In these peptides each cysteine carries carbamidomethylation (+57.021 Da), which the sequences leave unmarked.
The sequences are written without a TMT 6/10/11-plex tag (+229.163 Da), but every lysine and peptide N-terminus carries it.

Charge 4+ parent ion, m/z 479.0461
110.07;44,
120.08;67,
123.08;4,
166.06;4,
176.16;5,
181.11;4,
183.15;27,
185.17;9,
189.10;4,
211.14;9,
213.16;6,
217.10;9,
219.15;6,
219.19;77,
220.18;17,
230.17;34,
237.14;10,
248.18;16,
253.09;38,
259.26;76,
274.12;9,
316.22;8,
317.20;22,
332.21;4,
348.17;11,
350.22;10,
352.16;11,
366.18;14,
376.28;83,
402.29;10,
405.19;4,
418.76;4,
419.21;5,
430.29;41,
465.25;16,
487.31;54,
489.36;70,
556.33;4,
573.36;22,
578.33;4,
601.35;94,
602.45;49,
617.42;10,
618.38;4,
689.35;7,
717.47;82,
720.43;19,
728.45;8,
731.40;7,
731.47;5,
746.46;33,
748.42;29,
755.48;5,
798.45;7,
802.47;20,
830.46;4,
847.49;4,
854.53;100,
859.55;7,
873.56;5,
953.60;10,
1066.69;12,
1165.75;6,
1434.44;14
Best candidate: SLGNFVLVHDIIK
Chance of being right: 99%
Modified residues: only the fixed ones
Error: +0.1 ppm
Intensity explained: 69%
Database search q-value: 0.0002
Protein: Cysteine--tRNA ligase (cysS, Q06752)
Residues: 270-282
Explained peaks: 854.53 [y5] | 601.35 [b4] | 376.28 [y1] | 717.47 [y4] | 489.36 [y2] | 120.08 [imm F] | 487.31 [b3] | 602.45 [y3] | 110.07 [imm H] | 430.29 [b2] | 253.09 [int HD] | 230.17 [whole tag] | 748.42 [b5] | 317.20 [b1] | 573.36 [a4] | 720.43 [a5] | 465.25 [int LVHD] | 366.18 [int HDI] | 1066.69 [y7] | 352.16 [int VHD] | 953.60 [y6] | 402.29 [a2] | 237.14 [int VH] | 350.22 [int LVH] | 185.17 [int VL-CO] | 731.40 [b5-NH3] | 213.16 [int VL] | 1165.75 [y8] | 830.46 [b6-NH3] | 418.76 [y5-H2O++] | 847.49 [b6]

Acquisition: This sample is of Bacillus subtilis PY79 origin. Sample conditions: strain: PY79; material: mature spores; extract: high pH reversed-phase peptide fraction; fraction: 7. The digesting enzyme was trypsin. Recorded on Orbitrap Fusion.